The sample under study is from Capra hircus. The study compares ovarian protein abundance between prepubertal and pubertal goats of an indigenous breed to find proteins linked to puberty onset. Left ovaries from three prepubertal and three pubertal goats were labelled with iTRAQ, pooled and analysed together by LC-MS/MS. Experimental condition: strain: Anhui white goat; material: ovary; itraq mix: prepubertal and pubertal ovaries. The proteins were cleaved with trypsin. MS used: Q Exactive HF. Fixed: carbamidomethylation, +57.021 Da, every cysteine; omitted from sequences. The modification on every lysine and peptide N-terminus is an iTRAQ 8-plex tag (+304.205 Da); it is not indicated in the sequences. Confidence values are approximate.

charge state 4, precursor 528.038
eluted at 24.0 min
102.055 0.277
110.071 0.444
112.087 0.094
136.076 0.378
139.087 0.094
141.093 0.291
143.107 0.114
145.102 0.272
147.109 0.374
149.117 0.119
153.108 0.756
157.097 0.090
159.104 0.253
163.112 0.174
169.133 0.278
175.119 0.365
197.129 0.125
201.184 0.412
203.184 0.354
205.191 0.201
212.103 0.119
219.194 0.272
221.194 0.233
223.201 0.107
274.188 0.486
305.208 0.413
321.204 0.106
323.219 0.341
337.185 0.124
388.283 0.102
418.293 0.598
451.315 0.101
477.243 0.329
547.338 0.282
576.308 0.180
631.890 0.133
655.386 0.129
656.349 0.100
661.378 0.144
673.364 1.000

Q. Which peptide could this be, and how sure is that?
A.
#1 LENNDNKPVTNSR	0.99

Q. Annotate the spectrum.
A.
| m/z | ion |
|---|---|
| 102.055 | E immonium |
| 112.087 | R-NH3 immonium |
| 175.119 | y1 |
| 337.185 | y6++ |
| 418.293 | b1 |
| 477.243 | y4 |
| 547.338 | b2 |
| 576.308 | y5 |
| 661.378 | b3 |
| 673.364 | y6 |